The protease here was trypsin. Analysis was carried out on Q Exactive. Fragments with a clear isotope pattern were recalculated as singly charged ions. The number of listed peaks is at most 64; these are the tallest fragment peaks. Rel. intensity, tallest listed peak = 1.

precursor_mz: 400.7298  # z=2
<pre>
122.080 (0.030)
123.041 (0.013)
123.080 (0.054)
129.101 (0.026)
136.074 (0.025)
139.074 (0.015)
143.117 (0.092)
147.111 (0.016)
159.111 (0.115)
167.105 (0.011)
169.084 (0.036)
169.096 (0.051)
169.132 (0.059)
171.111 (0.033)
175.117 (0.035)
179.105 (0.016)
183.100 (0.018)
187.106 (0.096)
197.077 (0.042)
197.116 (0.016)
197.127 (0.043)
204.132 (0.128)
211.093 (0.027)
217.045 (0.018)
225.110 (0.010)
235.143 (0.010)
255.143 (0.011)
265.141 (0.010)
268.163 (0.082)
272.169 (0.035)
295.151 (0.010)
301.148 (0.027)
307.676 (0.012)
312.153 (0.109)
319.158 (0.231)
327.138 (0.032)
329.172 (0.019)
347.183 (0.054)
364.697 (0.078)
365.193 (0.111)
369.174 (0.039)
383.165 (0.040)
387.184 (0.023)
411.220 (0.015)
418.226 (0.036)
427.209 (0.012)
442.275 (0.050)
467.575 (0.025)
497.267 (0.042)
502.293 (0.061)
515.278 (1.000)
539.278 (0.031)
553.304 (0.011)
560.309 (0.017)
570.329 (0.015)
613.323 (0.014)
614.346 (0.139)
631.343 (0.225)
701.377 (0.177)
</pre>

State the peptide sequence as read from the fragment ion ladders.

The precursor sits at m/z 400.7298 with charge 2+, so the neutral mass is 799.445 Da.

Stepping through the y ions from the C-terminus, beginning from water plus a proton (19.018):
y1 147.111: +128.093 = K
y2 204.132: +57.021 = G
y3 319.158: +115.026 = D
y4 418.226: +99.068 = V
y5 515.278: +97.052 = P
y6 614.346: +99.068 = V
y7 701.377: +87.031 = S
What remains between the final y ion and the whole peptide (MH+)? 99.08 = V

Match: VSVPVDGK, calculated mass 799.444 Da.

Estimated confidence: 99%
Interpreted peaks: 147.111 [y1], 204.132 [y2], 319.158 [y3], 418.226 [y4], 515.278 [y5], 614.346 [y6], 307.676 [y6 2+], 701.377 [y7], 187.106 [b2], 129.101 [y1-H2O], 301.148 [y3-H2O], 497.267 [y5-H2O], 169.096 [b2-H2O], 268.163 [b3-H2O], 159.111 [a2], 169.132 [int. VP-CO], 197.127 [int. VP], 312.153 [int. PVD], 369.174 [int. PVDG], 411.220 [int. VPVD]